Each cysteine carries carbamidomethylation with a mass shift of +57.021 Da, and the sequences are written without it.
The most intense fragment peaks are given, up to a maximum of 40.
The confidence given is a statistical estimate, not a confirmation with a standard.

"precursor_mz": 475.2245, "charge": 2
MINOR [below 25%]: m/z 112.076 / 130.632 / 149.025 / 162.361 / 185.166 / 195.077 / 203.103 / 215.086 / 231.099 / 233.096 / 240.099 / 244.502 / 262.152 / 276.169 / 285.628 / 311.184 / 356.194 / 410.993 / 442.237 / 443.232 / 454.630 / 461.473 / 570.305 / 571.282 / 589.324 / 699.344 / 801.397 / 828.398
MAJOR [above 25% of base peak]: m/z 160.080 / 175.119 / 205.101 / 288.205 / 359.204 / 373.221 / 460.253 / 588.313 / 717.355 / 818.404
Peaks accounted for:
| m/z | ion |
|---|---|
| 175.119 | y1 +R |
| 276.169 | y2 +T |
| 373.221 | y3 +P |
| 460.253 | y4 +S |
| 588.313 | y5 +Q |
| 717.355 | y6 +E |
| 818.404 | y7 +T |
| 233.096 | b2 +MT |
| 356.194 | y3-NH3 |
| 570.305 | y5-H2O |
| 571.282 | y5-NH3 |
| 699.344 | y6-H2O |
| 215.086 | b2-H2O |
| 205.101 | a2 |
| 203.103 | internal TE-CO |
| 231.099 | internal TE |
Top hit: MTEQSPTR - 99%
Error: +1.0 ppm
From protein: Beta-glucuronidase (GUSB, P08236)
Taxon: Homo sapiens
Order not fixed by the main ion series: none

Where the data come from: Derived from Homo sapiens. Fragmentation: HCD.